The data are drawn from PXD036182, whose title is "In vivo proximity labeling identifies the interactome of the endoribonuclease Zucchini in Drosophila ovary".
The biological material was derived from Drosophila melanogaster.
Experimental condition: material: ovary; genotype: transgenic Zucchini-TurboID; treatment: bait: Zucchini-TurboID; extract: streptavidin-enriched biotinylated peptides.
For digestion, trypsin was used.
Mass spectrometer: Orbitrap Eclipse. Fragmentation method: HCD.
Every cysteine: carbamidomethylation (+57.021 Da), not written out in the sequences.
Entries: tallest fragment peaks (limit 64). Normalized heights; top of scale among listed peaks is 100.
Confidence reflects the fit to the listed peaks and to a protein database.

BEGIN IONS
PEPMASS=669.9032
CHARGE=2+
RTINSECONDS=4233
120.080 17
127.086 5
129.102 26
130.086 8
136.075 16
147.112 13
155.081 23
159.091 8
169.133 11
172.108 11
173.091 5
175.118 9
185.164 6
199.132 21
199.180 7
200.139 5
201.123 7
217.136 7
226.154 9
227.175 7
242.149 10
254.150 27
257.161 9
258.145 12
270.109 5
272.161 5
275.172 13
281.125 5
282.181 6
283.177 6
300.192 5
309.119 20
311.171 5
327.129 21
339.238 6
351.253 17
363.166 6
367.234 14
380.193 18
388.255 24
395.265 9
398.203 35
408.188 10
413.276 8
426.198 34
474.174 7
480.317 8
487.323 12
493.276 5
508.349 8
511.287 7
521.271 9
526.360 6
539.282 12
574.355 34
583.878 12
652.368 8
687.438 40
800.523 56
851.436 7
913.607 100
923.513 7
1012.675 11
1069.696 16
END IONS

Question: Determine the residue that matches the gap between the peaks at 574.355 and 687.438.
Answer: It works out to 113.083, which fits leucine or isoleucine (L/I) (residue mass 113.084).

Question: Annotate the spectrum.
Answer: 147.112 -> y_1 +K, 275.172 -> y_2 +Q, 388.255 -> y_3 +L, 487.323 -> y_4 +V, 574.355 -> y_5 +S, 687.438 -> y_6 +L, 800.523 -> y_7 +L, 913.607 -> y_8 +L, 1012.675 -> y_9 +V, 1069.696 -> y_10 +G, 583.878 -> y_11 2+ +P, 270.109 -> b_3 +N(deam)GP, 327.129 -> b_4 +G, 426.198 -> b_5 +V, 539.282 -> b_6 +L, 652.368 -> b_7 +L, 129.102 -> y_1-H2O, 130.086 -> y_1-NH3, 257.161 -> y_2-H2O, 258.145 -> y_2-NH3, 309.119 -> b_4-H2O, 408.188 -> b_5-H2O, 521.271 -> b_6-H2O, 398.203 -> a_5, 511.287 -> a_6, 127.086 -> int GP-CO, 155.081 -> int GP, 199.180 -> int LL-CO, 201.123 -> int LS, 227.175 -> int LL, 242.149 -> int LQ, 254.150 -> int PGV, 282.181 -> int LSV-H2O, 300.192 -> int LSV, 311.171 -> int GPGV, 367.234 -> int PGVL, 413.276 -> int LLSV, 480.317 -> int PGVLL

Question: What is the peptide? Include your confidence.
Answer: N(deam)GPGVLLLSVLQK
Confidence in the match: 99%
Also possible: none in contention